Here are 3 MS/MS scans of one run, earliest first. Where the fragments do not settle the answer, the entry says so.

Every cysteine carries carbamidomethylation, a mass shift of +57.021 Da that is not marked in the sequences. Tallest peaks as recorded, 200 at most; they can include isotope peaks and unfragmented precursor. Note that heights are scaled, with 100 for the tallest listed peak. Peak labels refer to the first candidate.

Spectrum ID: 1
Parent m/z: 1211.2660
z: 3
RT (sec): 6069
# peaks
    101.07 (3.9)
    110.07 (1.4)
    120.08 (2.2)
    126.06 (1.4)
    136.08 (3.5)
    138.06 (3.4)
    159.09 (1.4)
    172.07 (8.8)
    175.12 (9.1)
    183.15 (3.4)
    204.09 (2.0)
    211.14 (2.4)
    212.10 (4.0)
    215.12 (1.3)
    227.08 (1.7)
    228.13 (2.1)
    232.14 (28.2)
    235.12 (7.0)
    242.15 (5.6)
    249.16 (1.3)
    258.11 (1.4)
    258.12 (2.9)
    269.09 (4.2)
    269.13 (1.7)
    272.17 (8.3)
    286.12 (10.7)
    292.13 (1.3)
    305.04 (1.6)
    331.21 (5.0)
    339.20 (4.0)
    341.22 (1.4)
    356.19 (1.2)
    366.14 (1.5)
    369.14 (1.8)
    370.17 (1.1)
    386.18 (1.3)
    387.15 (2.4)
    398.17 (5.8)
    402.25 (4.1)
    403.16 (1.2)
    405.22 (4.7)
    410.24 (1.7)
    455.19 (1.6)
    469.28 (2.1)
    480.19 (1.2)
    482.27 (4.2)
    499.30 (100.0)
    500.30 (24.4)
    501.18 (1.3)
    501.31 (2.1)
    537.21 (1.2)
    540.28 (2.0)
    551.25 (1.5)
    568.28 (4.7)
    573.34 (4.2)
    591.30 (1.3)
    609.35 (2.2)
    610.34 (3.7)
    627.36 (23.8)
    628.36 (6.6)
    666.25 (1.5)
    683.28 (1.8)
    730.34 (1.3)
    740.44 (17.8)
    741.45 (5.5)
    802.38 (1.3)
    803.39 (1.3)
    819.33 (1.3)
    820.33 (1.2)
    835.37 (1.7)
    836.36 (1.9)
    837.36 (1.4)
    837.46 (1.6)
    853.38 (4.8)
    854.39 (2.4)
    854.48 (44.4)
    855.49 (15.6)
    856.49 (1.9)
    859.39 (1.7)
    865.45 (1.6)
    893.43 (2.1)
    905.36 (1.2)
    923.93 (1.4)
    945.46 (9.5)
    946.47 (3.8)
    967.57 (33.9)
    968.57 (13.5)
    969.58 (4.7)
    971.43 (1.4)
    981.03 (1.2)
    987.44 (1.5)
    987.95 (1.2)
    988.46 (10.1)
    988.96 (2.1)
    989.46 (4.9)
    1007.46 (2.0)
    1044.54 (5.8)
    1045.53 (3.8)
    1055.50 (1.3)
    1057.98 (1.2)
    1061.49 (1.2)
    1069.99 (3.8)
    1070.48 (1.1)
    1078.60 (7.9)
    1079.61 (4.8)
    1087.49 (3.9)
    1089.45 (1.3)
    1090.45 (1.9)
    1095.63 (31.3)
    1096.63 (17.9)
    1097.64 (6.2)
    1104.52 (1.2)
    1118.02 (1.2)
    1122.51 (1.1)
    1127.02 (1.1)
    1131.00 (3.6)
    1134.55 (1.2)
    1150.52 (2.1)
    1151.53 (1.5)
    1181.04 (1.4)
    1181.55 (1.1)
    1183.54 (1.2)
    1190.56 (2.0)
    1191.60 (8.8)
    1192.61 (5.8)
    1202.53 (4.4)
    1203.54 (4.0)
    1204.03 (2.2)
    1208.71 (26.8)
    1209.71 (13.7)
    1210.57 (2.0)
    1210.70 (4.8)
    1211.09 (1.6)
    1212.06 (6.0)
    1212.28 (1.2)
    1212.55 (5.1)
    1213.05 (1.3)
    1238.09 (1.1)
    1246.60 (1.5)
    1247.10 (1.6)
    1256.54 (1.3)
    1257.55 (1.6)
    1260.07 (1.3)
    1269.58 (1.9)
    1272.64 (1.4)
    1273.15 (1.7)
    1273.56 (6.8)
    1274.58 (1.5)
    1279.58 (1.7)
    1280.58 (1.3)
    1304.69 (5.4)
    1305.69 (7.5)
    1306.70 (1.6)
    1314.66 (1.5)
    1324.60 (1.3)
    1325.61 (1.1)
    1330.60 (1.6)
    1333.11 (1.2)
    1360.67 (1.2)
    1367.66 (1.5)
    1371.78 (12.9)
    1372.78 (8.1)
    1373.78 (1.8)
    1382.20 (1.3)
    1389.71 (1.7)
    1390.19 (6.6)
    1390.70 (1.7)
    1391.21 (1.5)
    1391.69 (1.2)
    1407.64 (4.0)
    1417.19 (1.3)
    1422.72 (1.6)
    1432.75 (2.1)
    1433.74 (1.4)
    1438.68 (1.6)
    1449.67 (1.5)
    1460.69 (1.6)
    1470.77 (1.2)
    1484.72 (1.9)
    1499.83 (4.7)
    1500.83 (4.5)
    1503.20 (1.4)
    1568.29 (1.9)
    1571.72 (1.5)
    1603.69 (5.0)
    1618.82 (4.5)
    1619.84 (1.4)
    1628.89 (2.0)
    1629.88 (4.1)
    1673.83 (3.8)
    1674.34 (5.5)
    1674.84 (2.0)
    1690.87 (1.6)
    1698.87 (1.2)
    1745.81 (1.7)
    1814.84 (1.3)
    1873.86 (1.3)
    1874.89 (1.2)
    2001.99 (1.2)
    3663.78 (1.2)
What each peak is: 175.12 is y_1 +R | 232.14 is y_2 +G | 331.21 is y_3 +V | 402.25 is y_4 +A | 499.30 is y_5 +P | 627.36 is y_6 +Q | 740.44 is y_7 +L | 854.48 is y_8 +N | 967.57 is y_9 +L | 1095.63 is y_10 +Q | 1208.71 is y_11 +L | 1371.78 is y_12 +Y | 1499.83 is y_13 +Q | 1628.89 is y_14 +E | 2001.99 is y_17 +DQ[Deamidated]E | 1390.19 is y_23(2+) | 1568.29 is y_27(2+) | 1673.83 is y_29(2+) +PN | 172.07 is b_2 +NG | 286.12 is b_3 +N | 683.28 is b_7 | 853.38 is b_9 +GL | 1087.49 is b_11 +PH | 1273.56 is b_12 +W | 1745.81 is b_16 | 1131.00 is b_20(2+) | 1333.11 is b_23(2+) +YLQ | 1503.20 is b_26(2+) +LNL | 215.12 is y_2-NH3 | 482.27 is y_5-NH3 | 610.34 is y_6-NH3 | 837.46 is y_8-NH3 | 1078.60 is y_10-NH3 | 269.09 is b_3-NH3 | 366.14 is b_4-NH3 | 480.19 is b_5-NH3 | 537.21 is b_6-NH3 | 666.25 is b_7-NH3 | 835.37 is b_9-H2O | 836.36 is b_9-NH3 | 1256.54 is b_12-NH3 | 1260.07 is b_22-H2O(2+) | 1324.60 is b_23-NH3(2+) | 258.12 is a_3 | 183.15 is int LP-CO | 211.14 is int LP | 212.10 is int NP | 228.13 is int LN | 235.12 is int PH | 242.15 is int LQ | 258.11 is int EQ | 269.13 is int GNP | 292.13 is int QY | 339.20 is int LQP | 341.22 is int LNL | 356.19 is int QLN | 369.14 is int EEQ-H2O | 387.15 is int EEQ | 398.17 is int PNGE | 405.22 is int QYL | 410.24 is int LQPA | 455.19 is int PNGEG | 469.28 is int LQLN | 568.28 is int PNGEGL | 101.07 is immonium Q | 110.07 is immonium H | 120.08 is immonium F | 136.08 is immonium Y | 159.09 is immonium W | 500.30 is y_5 isotope | 501.31 is y_5 2nd isotope | 628.36 is y_6 isotope | 741.45 is y_7 isotope | 837.36 is b_9-NH3 isotope | 854.39 is b_9 isotope | 855.49 is y_8 isotope | 856.49 is y_8 2nd isotope | 968.57 is y_9 isotope | 969.58 is y_9 2nd isotope | 1079.61 is y_10-NH3 isotope | 1096.63 is y_10 isotope | 1097.64 is y_10 2nd isotope | 1209.71 is y_11 isotope | 1257.55 is b_12-NH3 isotope | 1274.58 is b_12 isotope | 1372.78 is y_12 isotope | 1373.78 is y_12 2nd isotope | 1390.70 is y_23(2+) isotope | 1391.21 is y_23(2+) 2nd isotope | 1500.83 is y_13 isotope | 1674.34 is y_29(2+) isotope | 1674.84 is y_29(2+) 2nd isotope
Interpretation: NGNPNGEGLPHWPLFDQ[Deamidated]EEQYLQLNLQPAVGR (prob. 50%) / NGNPNGEGLPHWPLFDQEEQYLQLNLQPAVGR at M+1 (prob. 40%)

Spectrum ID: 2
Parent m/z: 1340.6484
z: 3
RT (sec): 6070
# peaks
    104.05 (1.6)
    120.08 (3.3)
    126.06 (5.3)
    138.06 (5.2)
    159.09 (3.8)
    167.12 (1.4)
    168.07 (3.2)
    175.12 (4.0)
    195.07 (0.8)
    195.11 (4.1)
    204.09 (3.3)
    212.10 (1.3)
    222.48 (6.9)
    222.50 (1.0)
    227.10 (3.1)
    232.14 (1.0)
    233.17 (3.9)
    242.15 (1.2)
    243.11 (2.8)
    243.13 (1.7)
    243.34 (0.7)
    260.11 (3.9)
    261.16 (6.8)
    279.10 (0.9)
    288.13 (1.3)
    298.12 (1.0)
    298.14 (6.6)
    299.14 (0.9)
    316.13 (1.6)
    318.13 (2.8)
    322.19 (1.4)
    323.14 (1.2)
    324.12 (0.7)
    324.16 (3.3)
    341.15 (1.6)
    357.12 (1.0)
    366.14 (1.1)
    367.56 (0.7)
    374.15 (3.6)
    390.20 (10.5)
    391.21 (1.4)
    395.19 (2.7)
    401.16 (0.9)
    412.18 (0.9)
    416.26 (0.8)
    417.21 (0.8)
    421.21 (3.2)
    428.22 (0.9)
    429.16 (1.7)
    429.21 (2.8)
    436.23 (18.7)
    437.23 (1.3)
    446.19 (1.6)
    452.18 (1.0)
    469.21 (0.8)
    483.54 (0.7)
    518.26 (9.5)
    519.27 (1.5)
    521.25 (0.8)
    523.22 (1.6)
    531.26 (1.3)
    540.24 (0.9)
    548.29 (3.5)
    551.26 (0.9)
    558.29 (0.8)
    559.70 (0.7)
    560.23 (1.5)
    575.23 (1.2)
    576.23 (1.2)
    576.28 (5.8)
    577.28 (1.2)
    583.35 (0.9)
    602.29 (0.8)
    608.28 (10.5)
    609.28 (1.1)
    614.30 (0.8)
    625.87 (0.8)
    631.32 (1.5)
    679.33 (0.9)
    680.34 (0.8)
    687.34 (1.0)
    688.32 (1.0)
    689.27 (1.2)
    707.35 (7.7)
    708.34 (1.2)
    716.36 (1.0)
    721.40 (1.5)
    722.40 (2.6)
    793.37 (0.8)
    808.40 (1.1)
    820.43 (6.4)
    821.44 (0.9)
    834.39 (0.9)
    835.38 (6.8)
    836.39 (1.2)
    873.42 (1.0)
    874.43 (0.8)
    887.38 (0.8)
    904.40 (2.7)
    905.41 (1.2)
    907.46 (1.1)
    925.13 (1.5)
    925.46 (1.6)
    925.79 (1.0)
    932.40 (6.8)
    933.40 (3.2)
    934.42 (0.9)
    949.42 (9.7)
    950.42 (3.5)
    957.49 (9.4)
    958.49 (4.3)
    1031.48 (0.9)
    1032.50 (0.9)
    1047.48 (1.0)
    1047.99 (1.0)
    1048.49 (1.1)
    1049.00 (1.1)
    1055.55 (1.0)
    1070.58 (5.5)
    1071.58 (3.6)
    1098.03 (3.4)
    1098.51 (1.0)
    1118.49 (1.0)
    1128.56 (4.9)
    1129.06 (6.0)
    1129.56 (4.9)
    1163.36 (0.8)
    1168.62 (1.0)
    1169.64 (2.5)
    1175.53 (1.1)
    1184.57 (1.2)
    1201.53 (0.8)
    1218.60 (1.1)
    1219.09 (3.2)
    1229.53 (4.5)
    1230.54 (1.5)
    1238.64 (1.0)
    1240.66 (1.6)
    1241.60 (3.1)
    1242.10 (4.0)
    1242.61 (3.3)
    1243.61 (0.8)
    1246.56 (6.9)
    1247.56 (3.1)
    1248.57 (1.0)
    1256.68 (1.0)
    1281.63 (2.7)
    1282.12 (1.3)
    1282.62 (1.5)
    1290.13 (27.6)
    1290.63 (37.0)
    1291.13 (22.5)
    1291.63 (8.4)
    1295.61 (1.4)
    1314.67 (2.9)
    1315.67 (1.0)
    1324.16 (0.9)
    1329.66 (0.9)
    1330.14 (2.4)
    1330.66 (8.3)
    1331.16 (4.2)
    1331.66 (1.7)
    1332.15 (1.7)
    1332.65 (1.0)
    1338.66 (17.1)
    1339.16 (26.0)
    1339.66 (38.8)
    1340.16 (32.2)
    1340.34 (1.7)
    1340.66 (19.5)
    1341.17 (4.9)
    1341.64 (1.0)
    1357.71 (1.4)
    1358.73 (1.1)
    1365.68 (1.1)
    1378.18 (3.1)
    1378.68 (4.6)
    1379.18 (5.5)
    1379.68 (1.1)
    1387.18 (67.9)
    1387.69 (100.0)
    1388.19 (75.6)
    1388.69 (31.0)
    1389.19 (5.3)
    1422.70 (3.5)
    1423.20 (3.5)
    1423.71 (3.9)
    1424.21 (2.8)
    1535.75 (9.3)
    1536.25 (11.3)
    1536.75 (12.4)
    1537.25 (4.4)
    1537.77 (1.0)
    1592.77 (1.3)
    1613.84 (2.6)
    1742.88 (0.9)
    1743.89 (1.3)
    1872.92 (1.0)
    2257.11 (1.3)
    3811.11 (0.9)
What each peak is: 175.12 is y_1 +R | 322.19 is y_2 +F | 436.23 is y_3 +N | 551.26 is y_4 +D | 608.28 is y_5 +G | 707.35 is y_6 +V | 820.43 is y_7 +L | 957.49 is y_8 +H | 1070.58 is y_9 +L | 1169.64 is y_10 +V | 1256.68 is y_11 +S | 1357.71 is y_12 +T | 1613.84 is y_14 +QQ | 1742.88 is y_15 +E | 1128.56 is y_19(2+) | 1241.60 is y_21(2+) +PE | 1290.13 is y_22(2+) +P | 1338.66 is y_23(2+) +P | 1387.18 is y_24(2+) +P | 1422.70 is y_25(2+) +A | 1535.75 is y_27(2+) +PE | 1592.77 is y_28(2+) +N | 261.16 is b_2 +FL | 390.20 is b_3 +E | 576.28 is b_4 +W | 835.38 is b_6 +MQ | 949.42 is b_7 +N | 1246.56 is b_10 +PEA | 1184.57 is y_20-NH3(2+) | 1329.66 is y_23-H2O(2+) | 1330.14 is y_23-NH3(2+) | 1378.18 is y_24-H2O(2+) | 932.40 is b_7-NH3 | 1229.53 is b_10-NH3 | 233.17 is a_2 | 548.29 is a_4 | 167.12 is int PP-CO | 195.11 is int PP | 212.10 is int NP | 227.10 is int PE | 243.11 is int QN | 243.13 is int LE | 260.11 is int MQ | 288.13 is int TW | 298.12 is int EW-H2O | 298.14 is int PEA | 316.13 is int EW | 318.13 is int WM | 323.14 is int NPE-H2O | 324.16 is int PPE | 341.15 is int NPE | 374.15 is int MQN | 395.19 is int PEAP | 412.18 is int NPEA | 421.21 is int PPPE | 429.21 is int LEW | 446.19 is int WMQ | 469.21 is int QNPE | 518.26 is int PPPPE | 560.23 is int WMQN | 575.23 is int EWMQ | 708.34 is int PPEPTW | 104.05 is immonium M | 120.08 is immonium F | 159.09 is immonium W | 299.14 is int PEA isotope | 391.21 is b_3 isotope | 437.23 is y_3 isotope | 519.27 is int PPPPE isotope | 576.23 is int EWMQ isotope | 577.28 is b_4 isotope | 609.28 is y_5 isotope | 821.44 is y_7 isotope | 836.39 is b_6 isotope | 933.40 is b_7-NH3 isotope | 950.42 is b_7 isotope | 958.49 is y_8 isotope | 1071.58 is y_9 isotope | 1129.06 is y_19(2+) isotope | 1129.56 is y_19(2+) 2nd isotope | 1230.54 is b_10-NH3 isotope | 1242.10 is y_21(2+) isotope | 1242.61 is y_21(2+) 2nd isotope | 1247.56 is b_10 isotope | 1290.63 is y_22(2+) isotope | 1291.13 is y_22(2+) 2nd isotope | 1291.63 is y_22(2+) 3rd isotope | 1339.16 is y_23(2+) isotope | 1339.66 is y_23(2+) 2nd isotope | 1340.16 is y_23(2+) 3rd isotope | 1378.68 is y_24-H2O(2+) isotope | 1379.18 is y_24-H2O(2+) 2nd isotope | 1379.68 is y_24-H2O(2+) 3rd isotope | 1387.69 is y_24(2+) isotope | 1388.19 is y_24(2+) 2nd isotope | 1388.69 is y_24(2+) 3rd isotope | 1423.20 is y_25(2+) isotope | 1423.71 is y_25(2+) 2nd isotope | 1424.21 is y_25(2+) 3rd isotope | 1536.25 is y_27(2+) isotope | 1536.75 is y_27(2+) 2nd isotope | 1537.25 is y_27(2+) 3rd isotope | 1743.89 is y_15 isotope
Interpretation: FLEWMQNPEAPPPPEPTWEEQQTSVLHLVGDNFR at M+1 (prob. 90%)

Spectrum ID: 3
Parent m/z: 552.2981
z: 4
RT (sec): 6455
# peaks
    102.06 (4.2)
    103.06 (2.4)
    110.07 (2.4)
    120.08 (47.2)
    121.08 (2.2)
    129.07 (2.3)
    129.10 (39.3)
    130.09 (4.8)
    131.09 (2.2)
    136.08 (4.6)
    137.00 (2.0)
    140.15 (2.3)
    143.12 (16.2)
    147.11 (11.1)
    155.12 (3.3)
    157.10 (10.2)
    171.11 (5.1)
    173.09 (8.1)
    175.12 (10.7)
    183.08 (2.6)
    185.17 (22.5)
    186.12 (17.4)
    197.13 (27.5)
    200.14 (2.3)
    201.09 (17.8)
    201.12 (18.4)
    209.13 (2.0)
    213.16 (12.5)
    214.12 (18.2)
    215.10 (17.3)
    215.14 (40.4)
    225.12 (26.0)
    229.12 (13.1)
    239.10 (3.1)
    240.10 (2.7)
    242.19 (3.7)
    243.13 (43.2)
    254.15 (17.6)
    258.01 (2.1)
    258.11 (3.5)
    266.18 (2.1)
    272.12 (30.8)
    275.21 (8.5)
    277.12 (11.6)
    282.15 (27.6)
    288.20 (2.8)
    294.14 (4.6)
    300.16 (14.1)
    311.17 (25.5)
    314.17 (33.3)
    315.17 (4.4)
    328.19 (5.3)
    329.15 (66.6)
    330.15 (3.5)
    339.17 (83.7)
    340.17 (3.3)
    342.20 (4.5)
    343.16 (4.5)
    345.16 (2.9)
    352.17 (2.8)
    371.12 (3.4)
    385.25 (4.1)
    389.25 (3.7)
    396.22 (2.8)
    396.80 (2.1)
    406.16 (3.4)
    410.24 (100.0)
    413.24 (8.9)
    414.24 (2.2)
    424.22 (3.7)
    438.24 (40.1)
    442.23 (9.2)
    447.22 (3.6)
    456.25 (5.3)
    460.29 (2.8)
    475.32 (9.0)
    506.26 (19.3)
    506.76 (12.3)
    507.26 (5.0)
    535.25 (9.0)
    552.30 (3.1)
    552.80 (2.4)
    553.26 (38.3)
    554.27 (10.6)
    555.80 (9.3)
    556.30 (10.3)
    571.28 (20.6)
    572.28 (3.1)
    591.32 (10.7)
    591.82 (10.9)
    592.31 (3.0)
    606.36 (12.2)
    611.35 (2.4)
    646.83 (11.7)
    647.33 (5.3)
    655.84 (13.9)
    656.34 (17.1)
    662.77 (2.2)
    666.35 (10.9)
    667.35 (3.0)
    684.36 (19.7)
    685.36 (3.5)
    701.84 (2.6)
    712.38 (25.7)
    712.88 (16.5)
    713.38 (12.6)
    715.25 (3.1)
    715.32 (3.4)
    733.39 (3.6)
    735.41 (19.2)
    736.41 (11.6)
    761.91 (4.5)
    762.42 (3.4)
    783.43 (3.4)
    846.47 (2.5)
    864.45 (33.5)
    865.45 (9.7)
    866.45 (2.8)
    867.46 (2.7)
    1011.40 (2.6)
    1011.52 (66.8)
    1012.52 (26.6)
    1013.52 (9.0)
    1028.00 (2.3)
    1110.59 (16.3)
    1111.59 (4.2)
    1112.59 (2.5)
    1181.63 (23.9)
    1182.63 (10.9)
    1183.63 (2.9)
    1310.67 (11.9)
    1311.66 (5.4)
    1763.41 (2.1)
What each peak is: 147.11 is y_1 +K | 275.21 is y_2 +K | 475.32 is y_4 +SL | 606.36 is y_5 +M | 735.41 is y_6 +E | 864.45 is y_7 +E | 1011.52 is y_8 +F | 506.26 is y_8(2+) | 1110.59 is y_9 +V | 555.80 is y_9(2+) | 1181.63 is y_10 +A | 591.32 is y_10(2+) | 1310.67 is y_11 +E | 655.84 is y_11(2+) | 712.38 is y_12(2+) +I | 761.91 is y_13(2+) +V | 243.13 is b_2 +EL | 300.16 is b_3 +G | 456.25 is b_5 +GV | 571.28 is b_6 +D | 684.36 is b_7 +L | 783.43 is b_8 +V | 129.10 is y_1-H2O | 130.09 is y_1-NH3 | 646.83 is y_11-H2O(2+) | 225.12 is b_2-H2O | 282.15 is b_3-H2O | 339.17 is b_4-H2O | 438.24 is b_5-H2O | 666.35 is b_7-H2O | 102.06 is a_1 | 215.14 is a_2 | 143.12 is int LG-CO | 157.10 is int GV | 171.11 is int LG | 173.09 is int EA-CO | 183.08 is int EA-H2O | 185.17 is int LV-CO | 201.09 is int EA | 201.12 is int SL | 213.16 is int LV | 214.12 is int GGV | 215.10 is int VD | 229.12 is int DL | 242.19 is int LK | 272.12 is int GVD | 277.12 is int FE | 314.17 is int IEA | 328.19 is int VDL | 329.15 is int GGVD | 342.20 is int VIE | 406.16 is int FEE | 413.24 is int VIEA | 447.22 is int EAVF | 120.08 is immonium F | 121.08 is immonium F isotope | 315.17 is int IEA isotope | 330.15 is int GGVD isotope | 340.17 is b_4-H2O isotope | 414.24 is int VIEA isotope | 506.76 is y_8(2+) isotope | 507.26 is y_8(2+) 2nd isotope | 556.30 is y_9(2+) isotope | 572.28 is b_6 isotope | 591.82 is y_10(2+) isotope | 592.31 is y_10(2+) 2nd isotope | 647.33 is y_11-H2O(2+) isotope | 656.34 is y_11(2+) isotope | 667.35 is b_7-H2O isotope | 712.88 is y_12(2+) isotope | 713.38 is y_12(2+) 2nd isotope | 736.41 is y_6 isotope | 762.42 is y_13(2+) isotope | 865.45 is y_7 isotope | 866.45 is y_7 2nd isotope | 867.46 is y_7 3rd isotope | 1012.52 is y_8 isotope | 1013.52 is y_8 2nd isotope | 1111.59 is y_9 isotope | 1112.59 is y_9 2nd isotope | 1182.63 is y_10 isotope | 1183.63 is y_10 2nd isotope | 1311.66 is y_11 isotope
Interpretation: ELGGVDLVIEAVFEEMSLKK (prob. 99%)

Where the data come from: Derived from Homo sapiens. Experimental condition: material: kidney tissue; method: LC-MS/MS, Q Exactive HF. Protein cleavage by trypsin. Tandem mass spectra were obtained by HCD.